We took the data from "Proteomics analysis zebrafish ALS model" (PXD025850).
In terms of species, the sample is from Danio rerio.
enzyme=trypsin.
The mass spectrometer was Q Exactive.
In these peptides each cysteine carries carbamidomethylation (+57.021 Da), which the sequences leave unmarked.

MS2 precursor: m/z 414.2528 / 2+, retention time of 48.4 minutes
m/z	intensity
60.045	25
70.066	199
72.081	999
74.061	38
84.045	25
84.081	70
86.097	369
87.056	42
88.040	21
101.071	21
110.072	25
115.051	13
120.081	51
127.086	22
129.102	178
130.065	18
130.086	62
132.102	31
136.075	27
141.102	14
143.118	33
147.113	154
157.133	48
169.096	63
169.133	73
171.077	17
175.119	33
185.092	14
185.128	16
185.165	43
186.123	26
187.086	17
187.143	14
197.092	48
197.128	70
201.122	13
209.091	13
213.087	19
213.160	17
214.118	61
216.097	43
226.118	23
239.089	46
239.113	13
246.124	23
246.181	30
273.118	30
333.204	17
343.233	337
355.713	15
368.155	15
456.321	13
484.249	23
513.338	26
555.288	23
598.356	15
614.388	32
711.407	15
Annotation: 147.113 is y1+ +K; 246.181 is y2+ +V; 343.233 is y3+ +P; 456.321 is y4+ +I; 513.338 is y5+ +G; 614.388 is y6+ +T; 214.118 is b2+ +VN; 129.102 is y1-H2O+; 130.086 is y1-NH3+; 711.407 is y7-NH3+; 355.713 is y7-H2O++; 197.092 is b2-NH3+; 186.123 is a2+; 169.133 is internal-PV-CO; 197.128 is internal-PV; 216.097 is internal-NT; 273.118 is internal-NTG; 70.066 is imm. P; 72.081 is imm. V; 74.061 is imm. T; 84.081 is imm. K-NH3; 86.097 is imm. L/I; 87.056 is imm. N
Sequences that fit:
1) VNTGIPVK (99%)
Formula: C37H66N10O11
Explained intensity: 78%
Protein match: Myomesin 1A (skelemin) (myom1a, A0A8M1NUG4)
Position in protein: 566-573